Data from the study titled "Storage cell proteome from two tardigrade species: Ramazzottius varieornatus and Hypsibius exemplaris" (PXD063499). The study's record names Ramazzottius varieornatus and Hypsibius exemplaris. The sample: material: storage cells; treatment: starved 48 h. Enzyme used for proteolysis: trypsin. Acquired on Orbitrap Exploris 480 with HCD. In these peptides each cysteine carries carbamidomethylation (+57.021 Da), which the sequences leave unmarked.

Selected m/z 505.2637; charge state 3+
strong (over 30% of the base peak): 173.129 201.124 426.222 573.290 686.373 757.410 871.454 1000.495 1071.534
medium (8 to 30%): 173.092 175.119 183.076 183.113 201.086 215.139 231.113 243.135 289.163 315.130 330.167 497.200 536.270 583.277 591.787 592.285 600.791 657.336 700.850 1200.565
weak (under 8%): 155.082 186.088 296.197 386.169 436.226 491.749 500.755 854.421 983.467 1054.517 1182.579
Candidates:
1. ISLEAENAIFHNR | 99%
Mods: none
Formula: C66H104N20O21
Mass error: +0.5 ppm
Share of listed intensity explained: 96%
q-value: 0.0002
From protein: Pyruvate kinase (RvY_03701-1, A0A1D1UUN2)
Organism: Ramazzottius varieornatus
Neutral mass: 1512.769 Da
Fragment ions: 173.13 = a2 | 573.29 = y4 | 201.12 = b2 | 871.45 = y7 | 686.37 = y5 | 426.22 = y3 | 1000.50 = y8 | 1071.53 = y9 | 757.41 = y6 | 243.14 = int. LE | 536.27 = y9 2+ | 289.16 = y2 | 1200.57 = y10 | 600.79 = y10 2+ | 215.14 = int. LE-CO | 700.85 = y12 2+ | 592.29 = y10-NH3 2+ | 657.34 = y11 2+ | 330.17 = int. SLE | 201.09 = int. EA | 315.13 = int. AEN | 175.12 = y1 | 173.09 = int. EA-CO | 591.79 = y10-H2O 2+ | 183.11 = b2-H2O | 183.08 = int. EA-H2O | 386.17 = int. AENA | 500.76 = y8 2+ | 436.23 = y7 2+ | 491.75 = y8-H2O 2+ | 1182.58 = y10-H2O | 186.09 = int. NA | 854.42 = y7-NH3 | 296.20 = b3-H2O | 983.47 = y8-NH3 | 1054.52 = y9-NH3